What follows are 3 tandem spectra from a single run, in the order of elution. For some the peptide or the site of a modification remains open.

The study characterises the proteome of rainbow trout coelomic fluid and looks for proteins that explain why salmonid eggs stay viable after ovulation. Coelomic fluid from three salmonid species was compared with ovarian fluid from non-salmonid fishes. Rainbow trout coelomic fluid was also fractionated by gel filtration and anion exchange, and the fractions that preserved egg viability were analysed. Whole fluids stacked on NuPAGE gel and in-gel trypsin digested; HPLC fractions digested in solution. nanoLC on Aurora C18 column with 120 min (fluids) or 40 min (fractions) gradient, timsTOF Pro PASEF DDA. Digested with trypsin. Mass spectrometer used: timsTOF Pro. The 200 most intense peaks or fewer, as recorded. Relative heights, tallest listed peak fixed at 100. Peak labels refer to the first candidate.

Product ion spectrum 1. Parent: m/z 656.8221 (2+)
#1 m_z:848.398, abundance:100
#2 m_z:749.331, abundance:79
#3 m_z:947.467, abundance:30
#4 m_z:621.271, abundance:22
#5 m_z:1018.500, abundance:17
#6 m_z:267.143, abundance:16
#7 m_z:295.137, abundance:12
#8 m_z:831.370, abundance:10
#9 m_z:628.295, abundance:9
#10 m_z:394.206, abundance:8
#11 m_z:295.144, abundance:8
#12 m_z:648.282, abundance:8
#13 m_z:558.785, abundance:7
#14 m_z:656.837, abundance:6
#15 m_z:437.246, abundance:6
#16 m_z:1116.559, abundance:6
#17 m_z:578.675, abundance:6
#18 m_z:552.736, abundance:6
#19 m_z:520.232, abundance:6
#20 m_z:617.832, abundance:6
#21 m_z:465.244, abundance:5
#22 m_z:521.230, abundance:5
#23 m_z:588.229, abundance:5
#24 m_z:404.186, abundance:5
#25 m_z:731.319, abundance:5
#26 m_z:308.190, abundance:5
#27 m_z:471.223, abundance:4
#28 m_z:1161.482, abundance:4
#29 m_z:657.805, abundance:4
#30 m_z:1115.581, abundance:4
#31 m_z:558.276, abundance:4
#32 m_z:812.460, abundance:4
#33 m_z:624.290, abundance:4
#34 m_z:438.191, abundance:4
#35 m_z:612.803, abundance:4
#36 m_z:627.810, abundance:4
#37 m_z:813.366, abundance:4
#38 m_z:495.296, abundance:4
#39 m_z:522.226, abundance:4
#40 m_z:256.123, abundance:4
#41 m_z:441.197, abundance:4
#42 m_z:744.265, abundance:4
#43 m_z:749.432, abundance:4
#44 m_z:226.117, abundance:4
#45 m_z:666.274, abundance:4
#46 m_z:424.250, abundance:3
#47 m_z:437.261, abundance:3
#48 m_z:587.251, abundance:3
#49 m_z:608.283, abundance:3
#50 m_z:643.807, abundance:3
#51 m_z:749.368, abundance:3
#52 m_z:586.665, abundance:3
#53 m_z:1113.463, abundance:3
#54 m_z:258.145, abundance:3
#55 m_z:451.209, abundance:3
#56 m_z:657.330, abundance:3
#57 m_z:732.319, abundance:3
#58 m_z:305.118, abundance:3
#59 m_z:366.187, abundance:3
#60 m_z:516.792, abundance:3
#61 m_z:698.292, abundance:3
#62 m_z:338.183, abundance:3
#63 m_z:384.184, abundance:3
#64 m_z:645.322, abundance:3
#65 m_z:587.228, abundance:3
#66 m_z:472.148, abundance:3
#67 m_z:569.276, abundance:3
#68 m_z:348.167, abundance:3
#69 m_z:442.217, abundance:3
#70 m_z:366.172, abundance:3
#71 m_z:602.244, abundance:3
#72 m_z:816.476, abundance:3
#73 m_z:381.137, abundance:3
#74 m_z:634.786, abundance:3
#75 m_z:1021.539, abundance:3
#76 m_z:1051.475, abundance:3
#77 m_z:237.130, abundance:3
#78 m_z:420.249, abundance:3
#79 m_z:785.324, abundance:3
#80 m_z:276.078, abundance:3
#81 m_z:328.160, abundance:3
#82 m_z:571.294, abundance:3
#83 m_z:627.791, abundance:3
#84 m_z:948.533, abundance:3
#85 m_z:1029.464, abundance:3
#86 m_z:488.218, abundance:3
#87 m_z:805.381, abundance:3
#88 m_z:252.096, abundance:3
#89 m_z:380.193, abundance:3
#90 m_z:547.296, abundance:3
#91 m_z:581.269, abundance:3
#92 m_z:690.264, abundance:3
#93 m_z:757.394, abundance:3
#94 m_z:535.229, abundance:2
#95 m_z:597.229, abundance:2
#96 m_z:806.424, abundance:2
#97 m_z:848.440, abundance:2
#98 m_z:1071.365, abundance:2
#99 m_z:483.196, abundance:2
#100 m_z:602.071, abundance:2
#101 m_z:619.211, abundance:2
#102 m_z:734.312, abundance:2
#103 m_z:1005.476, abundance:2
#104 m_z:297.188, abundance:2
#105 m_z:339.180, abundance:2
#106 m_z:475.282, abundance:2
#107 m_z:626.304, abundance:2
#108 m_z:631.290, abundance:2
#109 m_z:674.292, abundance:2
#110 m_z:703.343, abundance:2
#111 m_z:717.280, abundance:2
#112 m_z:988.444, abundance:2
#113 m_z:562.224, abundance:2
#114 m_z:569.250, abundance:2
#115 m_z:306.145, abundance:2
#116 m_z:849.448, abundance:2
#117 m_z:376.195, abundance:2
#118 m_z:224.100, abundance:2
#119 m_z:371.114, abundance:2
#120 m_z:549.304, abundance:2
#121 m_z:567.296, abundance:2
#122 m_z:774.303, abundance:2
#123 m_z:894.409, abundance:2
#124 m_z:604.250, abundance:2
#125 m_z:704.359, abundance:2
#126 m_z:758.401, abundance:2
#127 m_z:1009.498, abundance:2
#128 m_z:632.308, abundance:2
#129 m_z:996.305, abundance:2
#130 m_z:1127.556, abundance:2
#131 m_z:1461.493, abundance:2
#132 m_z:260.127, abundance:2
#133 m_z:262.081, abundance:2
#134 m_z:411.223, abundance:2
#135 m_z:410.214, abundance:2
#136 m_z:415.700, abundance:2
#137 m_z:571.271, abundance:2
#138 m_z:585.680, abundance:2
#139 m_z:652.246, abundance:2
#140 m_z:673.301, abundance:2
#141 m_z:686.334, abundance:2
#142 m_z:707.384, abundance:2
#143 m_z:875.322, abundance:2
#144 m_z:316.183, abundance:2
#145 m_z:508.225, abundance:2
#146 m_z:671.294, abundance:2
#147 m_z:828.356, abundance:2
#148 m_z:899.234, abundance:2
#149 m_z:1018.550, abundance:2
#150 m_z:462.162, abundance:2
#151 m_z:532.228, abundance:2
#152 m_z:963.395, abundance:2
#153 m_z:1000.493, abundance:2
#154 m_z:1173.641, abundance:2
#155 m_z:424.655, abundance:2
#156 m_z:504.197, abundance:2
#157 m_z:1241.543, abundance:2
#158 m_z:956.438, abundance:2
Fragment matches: -
Hits: unassigned

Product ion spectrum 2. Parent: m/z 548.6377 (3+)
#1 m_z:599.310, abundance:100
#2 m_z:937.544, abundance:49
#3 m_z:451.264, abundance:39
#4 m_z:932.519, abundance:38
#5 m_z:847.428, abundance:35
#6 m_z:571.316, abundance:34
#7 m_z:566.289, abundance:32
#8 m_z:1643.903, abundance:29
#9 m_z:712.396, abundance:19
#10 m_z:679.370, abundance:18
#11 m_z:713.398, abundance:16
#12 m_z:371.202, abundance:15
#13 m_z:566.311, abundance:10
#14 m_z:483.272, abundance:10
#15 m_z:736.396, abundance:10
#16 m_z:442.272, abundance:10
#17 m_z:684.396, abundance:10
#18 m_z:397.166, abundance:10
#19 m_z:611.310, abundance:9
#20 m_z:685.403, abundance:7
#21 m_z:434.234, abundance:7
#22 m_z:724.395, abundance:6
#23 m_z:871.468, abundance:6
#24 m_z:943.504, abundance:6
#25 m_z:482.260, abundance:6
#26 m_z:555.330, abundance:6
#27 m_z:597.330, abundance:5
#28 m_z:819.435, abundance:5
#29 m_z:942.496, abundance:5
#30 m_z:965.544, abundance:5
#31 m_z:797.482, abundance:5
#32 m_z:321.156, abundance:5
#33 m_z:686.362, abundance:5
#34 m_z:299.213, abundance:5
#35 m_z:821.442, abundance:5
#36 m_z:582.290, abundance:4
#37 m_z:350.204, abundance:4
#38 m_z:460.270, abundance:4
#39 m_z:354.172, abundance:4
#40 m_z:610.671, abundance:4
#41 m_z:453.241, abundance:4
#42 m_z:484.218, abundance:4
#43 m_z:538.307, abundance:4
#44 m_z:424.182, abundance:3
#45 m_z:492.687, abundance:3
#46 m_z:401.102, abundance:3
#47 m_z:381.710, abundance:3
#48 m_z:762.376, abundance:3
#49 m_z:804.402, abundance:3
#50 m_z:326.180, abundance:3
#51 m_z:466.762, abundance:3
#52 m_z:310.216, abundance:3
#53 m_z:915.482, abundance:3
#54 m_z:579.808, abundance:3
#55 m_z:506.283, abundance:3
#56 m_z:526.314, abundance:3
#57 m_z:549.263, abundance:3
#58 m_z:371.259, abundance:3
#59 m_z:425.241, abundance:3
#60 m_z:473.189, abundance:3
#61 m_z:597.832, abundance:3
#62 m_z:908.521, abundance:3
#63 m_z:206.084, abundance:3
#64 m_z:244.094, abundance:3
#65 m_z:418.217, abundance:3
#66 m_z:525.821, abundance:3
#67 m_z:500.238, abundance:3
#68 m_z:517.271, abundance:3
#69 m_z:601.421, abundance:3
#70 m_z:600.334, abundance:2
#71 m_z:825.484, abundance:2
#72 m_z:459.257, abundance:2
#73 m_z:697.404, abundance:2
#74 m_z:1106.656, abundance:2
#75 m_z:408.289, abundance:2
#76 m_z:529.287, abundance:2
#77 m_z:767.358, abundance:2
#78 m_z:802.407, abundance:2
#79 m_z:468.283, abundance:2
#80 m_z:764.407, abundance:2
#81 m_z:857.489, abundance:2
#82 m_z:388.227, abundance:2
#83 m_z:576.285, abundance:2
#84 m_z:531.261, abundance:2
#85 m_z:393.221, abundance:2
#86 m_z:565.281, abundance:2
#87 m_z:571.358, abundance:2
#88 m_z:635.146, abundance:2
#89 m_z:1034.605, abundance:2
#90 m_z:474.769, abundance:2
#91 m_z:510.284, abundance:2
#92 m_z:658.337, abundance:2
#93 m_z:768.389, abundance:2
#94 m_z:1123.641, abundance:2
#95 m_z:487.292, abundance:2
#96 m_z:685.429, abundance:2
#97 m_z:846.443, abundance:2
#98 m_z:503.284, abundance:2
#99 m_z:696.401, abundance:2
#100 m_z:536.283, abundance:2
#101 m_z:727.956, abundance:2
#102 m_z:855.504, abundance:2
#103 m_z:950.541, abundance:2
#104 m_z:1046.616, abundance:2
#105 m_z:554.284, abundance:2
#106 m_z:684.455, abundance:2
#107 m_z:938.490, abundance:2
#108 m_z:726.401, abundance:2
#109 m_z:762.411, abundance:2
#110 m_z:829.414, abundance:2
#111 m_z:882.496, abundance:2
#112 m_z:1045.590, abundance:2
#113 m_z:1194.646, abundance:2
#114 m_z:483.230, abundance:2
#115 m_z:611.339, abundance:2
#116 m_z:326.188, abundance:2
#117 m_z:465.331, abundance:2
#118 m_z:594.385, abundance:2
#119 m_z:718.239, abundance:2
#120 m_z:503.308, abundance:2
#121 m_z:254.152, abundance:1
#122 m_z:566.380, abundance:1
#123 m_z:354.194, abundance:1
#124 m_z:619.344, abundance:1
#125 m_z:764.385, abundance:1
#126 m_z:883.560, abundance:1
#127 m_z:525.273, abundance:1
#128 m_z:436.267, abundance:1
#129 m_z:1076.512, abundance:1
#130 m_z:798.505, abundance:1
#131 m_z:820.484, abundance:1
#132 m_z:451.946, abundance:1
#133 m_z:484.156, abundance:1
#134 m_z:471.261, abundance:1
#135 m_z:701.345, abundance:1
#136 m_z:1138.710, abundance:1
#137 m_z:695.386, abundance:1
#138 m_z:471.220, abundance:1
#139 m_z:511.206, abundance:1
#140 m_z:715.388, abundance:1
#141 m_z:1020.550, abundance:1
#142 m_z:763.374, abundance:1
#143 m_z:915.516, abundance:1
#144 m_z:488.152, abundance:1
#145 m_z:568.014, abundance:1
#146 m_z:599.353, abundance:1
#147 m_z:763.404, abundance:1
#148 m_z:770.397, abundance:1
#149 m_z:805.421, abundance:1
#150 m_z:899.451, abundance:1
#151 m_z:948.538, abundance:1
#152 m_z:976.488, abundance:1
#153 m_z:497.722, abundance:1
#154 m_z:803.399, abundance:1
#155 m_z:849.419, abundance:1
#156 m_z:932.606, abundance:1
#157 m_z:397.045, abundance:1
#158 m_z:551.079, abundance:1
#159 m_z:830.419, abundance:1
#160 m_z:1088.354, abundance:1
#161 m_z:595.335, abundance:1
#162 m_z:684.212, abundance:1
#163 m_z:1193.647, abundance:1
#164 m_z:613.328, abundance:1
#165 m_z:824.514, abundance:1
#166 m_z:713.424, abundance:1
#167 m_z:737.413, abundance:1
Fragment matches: [(599.310, "y4"), (712.396, "y5"), (825.484, "y6"), (882.496, "y7"), (762.411, "b6"), (381.710, "b6++"), (819.435, "b7"), (932.519, "b8"), (466.762, "b8++"), (1045.590, "b9"), (611.339, "y10-NH3++"), (802.407, "b7-NH3"), (915.482, "b8-NH3"), (726.401, "b12-H2O++"), (1643.903, "precursor"), (713.398, "y5 iso1")]
Hits:
1. LYETRVGLLTWHR [very low, 25%]
2. anything else [medium, 75%]

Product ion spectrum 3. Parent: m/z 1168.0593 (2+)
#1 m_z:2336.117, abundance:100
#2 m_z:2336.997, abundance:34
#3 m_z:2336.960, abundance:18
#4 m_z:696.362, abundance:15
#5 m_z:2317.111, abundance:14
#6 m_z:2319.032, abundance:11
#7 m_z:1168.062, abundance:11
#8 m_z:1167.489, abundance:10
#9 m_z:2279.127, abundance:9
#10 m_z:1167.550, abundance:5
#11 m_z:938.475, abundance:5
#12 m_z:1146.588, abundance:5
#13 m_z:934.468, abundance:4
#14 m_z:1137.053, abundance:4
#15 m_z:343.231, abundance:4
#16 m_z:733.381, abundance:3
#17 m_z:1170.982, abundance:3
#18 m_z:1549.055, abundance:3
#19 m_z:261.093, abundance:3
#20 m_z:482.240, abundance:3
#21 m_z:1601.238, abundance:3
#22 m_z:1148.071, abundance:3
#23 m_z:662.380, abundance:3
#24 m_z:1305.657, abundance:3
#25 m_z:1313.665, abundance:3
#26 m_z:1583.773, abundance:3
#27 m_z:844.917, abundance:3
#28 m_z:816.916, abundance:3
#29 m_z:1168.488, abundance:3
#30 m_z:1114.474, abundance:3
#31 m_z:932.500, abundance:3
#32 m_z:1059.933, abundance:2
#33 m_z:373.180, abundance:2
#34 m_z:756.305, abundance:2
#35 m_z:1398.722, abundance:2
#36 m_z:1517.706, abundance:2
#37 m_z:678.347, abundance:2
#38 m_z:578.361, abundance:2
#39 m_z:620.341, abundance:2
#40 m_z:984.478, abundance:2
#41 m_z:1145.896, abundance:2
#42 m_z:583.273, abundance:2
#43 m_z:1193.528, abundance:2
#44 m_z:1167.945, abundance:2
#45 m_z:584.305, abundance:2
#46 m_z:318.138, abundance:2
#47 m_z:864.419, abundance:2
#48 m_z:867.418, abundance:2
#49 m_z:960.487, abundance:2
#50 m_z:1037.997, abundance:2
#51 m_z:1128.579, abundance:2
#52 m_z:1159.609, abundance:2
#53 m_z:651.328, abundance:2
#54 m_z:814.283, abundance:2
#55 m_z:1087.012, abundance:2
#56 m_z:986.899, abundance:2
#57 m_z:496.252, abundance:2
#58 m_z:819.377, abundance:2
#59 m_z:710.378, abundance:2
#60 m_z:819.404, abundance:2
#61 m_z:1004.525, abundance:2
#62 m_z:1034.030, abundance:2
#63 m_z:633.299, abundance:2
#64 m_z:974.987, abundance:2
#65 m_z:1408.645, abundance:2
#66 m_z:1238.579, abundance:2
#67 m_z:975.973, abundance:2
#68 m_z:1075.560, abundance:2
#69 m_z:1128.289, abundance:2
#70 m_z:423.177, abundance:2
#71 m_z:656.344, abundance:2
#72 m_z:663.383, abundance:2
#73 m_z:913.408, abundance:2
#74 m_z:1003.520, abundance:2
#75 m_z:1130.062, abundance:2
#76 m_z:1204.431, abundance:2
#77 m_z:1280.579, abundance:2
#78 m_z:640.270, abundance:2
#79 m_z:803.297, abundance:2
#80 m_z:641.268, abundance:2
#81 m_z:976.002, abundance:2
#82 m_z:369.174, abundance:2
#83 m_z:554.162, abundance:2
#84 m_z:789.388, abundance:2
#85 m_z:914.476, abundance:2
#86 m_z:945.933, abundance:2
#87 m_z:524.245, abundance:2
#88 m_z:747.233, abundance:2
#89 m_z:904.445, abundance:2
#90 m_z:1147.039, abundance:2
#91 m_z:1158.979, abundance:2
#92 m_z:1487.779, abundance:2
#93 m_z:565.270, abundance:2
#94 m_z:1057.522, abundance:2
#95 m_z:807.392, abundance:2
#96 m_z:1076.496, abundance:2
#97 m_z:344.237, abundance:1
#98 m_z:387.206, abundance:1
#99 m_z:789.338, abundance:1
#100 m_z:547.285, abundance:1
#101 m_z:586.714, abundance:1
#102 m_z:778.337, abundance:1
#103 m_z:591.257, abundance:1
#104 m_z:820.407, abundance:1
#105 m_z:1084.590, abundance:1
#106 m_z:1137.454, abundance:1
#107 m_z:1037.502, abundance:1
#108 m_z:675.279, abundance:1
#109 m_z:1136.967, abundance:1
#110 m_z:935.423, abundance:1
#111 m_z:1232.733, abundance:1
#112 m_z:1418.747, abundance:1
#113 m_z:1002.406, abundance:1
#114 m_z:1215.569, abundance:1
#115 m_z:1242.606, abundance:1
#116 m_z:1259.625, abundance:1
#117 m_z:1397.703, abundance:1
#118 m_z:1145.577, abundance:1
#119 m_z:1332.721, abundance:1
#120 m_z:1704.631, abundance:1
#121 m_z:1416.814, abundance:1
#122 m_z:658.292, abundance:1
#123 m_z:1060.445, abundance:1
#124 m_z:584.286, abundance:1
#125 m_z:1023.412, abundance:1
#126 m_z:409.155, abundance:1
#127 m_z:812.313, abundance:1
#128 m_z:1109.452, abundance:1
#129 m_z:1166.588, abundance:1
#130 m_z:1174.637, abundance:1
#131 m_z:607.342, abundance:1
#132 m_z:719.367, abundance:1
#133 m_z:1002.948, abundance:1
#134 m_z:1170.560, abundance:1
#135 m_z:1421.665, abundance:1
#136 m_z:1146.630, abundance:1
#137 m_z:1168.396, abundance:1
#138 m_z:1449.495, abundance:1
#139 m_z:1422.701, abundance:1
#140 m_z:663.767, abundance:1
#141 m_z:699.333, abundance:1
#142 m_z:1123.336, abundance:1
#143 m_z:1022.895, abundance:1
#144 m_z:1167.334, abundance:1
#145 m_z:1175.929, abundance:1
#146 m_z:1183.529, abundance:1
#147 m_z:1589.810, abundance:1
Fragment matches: [(819.404, "y8"), (932.500, "y9"), (1003.520, "y10"), (1145.577, "y12"), (1259.625, "y13"), (1422.701, "y14"), (984.478, "y19++"), (913.408, "b8"), (1076.496, "b9"), (914.476, "y9-H2O"), (1057.522, "y11-NH3"), (1128.579, "y12-NH3"), (1242.606, "y13-NH3"), (816.916, "y16-NH3++"), (844.917, "y17-H2O++"), (975.973, "y19-NH3++"), (1168.062, "precursor++"), (820.407, "y8 iso1"), (1004.525, "y10 iso1")]
Hits:
1. YFGNFGNLYNAAAISGNPM[Oxidation]VAK [medium, 65%]
2. anything else [very low, 35%]